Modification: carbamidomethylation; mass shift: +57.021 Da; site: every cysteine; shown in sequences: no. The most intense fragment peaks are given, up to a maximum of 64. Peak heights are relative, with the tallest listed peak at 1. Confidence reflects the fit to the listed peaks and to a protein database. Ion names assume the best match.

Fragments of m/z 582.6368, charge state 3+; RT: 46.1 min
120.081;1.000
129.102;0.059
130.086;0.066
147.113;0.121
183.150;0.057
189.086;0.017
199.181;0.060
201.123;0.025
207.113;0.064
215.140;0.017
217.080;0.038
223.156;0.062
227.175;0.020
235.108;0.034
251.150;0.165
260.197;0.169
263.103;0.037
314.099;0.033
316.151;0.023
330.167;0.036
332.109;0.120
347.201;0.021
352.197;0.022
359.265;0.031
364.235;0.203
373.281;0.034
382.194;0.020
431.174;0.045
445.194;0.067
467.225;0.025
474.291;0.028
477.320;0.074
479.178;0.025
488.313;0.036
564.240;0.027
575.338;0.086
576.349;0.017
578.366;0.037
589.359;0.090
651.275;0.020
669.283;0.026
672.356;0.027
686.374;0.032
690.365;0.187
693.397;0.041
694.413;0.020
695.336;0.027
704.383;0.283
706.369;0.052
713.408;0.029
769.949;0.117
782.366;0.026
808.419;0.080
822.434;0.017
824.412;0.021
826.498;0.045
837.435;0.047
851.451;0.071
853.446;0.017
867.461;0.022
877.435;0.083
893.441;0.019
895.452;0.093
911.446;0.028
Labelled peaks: nothing assigned
Assignment: no peptide assigned

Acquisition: The study covers Escherichia coli and Saccharomyces cerevisiae. The sample: material: recombinant Trx-Pol32 RBM (aa 248-264) fusion protein expressed in E. coli; treatment: in vitro kinase reaction with TAP-tagged Cdc5. Peptides were generated by digestion with trypsin. How were the spectra acquired? On Orbitrap Exploris 480, using HCD.